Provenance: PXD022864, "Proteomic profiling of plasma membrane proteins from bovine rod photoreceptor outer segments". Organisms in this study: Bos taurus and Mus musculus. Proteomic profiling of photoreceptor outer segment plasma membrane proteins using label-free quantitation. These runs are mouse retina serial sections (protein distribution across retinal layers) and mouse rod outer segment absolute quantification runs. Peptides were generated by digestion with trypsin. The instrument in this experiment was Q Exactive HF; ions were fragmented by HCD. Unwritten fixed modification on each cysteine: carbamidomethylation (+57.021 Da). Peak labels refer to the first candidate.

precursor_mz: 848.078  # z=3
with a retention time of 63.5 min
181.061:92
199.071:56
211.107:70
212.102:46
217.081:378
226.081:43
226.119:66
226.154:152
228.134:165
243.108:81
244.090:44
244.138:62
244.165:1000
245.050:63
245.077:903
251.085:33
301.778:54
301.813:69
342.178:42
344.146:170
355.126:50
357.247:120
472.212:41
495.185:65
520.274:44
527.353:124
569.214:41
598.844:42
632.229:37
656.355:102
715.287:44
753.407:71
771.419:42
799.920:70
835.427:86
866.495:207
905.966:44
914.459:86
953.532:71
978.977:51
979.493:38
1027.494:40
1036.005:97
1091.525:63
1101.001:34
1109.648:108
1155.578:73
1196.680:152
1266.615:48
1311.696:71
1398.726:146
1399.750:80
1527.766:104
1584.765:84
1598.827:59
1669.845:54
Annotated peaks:
a2: 217.081
internal NE-H2O: 226.081
y2-H2O: 226.154
internal VQ: 228.134
internal QN: 243.108
internal NE: 244.090
y2: 244.165
b2: 245.077
b3: 344.146
y3: 357.247
b4: 472.212
y5: 527.353
b5-NH3: 569.214
y11²⁺: 598.844
y12²⁺: 656.355
b6: 715.287
y7-H2O: 753.407
y7: 771.419
y15²⁺: 799.920
y16²⁺: 835.427
y18-NH3²⁺: 905.966
y18²⁺: 914.459
y19²⁺: 978.977
y20-NH3²⁺: 1027.494
y20²⁺: 1036.005
y21-NH3²⁺: 1091.525
y10: 1109.648
y11: 1196.680
y12: 1311.696
y13: 1398.726
y14: 1527.766
y15: 1598.827
y16: 1669.845
Potential peptides: {"DEVQNEGTAAESDSPLKEDGLLPK": 0.99}
Molecular formula: C106H172N28O44; Intensity explained: 76%; Bonds covered: 16 of 23; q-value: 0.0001; From protein: Cell cycle and apoptosis regulator protein 2 (Ccar2, Q8VDP4); Neutral mass: 2541.212 Da; Order not shown by the fragments: D1-E2, G7-T8, P15-K17, E18-D19, G20-L21, P23-K24